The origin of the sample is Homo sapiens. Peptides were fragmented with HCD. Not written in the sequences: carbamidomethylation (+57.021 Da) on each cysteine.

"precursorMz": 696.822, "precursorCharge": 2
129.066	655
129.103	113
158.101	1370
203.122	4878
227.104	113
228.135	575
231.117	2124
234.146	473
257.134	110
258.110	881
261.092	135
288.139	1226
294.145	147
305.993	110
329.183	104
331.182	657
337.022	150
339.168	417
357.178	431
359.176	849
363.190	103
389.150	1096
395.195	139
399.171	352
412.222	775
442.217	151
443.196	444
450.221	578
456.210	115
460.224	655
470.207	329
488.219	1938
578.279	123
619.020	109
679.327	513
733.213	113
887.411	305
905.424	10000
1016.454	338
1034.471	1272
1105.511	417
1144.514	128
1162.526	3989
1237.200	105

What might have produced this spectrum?
#1 MVGAEPETQSESK - 0.99

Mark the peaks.
- y8, 905.424
- a2, 203.122
- y11, 1162.526
- b2, 231.117
- b5, 488.219
- y9, 1034.471
- b3, 288.139
- int(GAE), 258.110
- b4, 359.176
- a4, 331.182
- int(GA), 129.066
- a5, 460.224
- y4, 450.221
- int(VGA), 228.135
- y6, 679.327
- y2, 234.146
- int(VGAE), 357.178
- y10, 1105.511
- y9-H2O, 1016.454
- b5-H2O, 470.207
- y8-H2O, 887.411
- y11-H2O, 1144.514
- y5, 578.279
- int(PETQ), 456.210
- int(EP), 227.104
- y1-H2O, 129.103
- y3, 363.190

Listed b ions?
b2, b3, b4 and b5.